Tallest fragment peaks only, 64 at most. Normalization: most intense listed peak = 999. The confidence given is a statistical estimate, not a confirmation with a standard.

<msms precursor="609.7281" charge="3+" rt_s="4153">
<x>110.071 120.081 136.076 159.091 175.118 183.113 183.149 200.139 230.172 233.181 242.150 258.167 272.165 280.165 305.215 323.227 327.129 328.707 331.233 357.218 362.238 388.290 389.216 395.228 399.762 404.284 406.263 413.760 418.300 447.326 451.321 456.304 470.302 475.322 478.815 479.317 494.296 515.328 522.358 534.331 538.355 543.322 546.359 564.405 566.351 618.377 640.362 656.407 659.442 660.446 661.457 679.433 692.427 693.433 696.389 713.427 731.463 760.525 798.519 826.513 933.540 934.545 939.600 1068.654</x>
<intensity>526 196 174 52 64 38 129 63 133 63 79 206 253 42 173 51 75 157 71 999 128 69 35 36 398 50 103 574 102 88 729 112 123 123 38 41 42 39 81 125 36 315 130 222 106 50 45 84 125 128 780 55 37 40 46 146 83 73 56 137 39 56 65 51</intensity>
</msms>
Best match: (+304.21)-THLGLIQVPLK(+304.21)
Estimated probability: 0.99
Mods: a TMTpro tag on the N-terminus and a TMTpro tag on K11 | Error: -0.8 ppm | Share of listed intensity explained: 61% | Backbone bonds with an ion: 10 of 10 | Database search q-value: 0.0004 | Protein's organism: Homo sapiens | Stretches of unproven order: none
What each peak is:
357.218	b4^2
661.457	y3
451.321	y1
413.760	b5^2
110.071	H immonium
543.322	b2
272.165	b2^2
564.405	y2
305.215	whole tag
328.707	b3^2
713.427	b4
826.513	b5
534.331	b7^2
470.302	b6^2
406.263	b1
656.407	b3
242.150	internal IQ
760.525	y4
331.233	y3^2
939.600	b6
798.519	a5
515.328	a2

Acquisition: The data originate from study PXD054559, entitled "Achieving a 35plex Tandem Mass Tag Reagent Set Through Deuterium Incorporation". The sample originates from Homo sapiens. Conditions of this sample: material: cells. Digestion of the proteins employed trypsin. The peptide ions were fragmented by HCD.